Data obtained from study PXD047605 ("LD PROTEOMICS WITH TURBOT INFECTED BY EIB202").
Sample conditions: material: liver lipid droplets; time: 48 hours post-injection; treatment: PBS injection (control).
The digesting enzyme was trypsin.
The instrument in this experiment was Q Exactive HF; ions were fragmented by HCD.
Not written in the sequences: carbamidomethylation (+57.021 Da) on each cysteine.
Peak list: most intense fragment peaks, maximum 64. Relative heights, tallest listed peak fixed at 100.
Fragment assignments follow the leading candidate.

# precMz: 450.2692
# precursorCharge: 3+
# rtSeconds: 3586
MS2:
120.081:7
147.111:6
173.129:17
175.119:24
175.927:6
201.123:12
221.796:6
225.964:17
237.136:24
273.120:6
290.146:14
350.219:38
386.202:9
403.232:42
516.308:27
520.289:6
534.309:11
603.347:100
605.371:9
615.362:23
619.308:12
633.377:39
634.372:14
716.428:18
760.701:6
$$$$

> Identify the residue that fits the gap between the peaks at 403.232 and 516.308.
Between the peaks lies a gap of 113.076, matching leucine or isoleucine (L/I), for which the residue mass is 113.084.

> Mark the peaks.
175.12 y1, 290.15 y2, 403.23 y3, 516.31 y4, 603.35 y5, 716.43 y6, 237.14 b2, 350.22 b3, 534.31 b5, 633.38 b6, 273.12 y2-NH3, 386.20 y3-NH3, 615.36 b6-H2O, 173.13 int(IS-CO), 201.12 int(IS)

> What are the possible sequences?
VHLPSVISILDR 0.99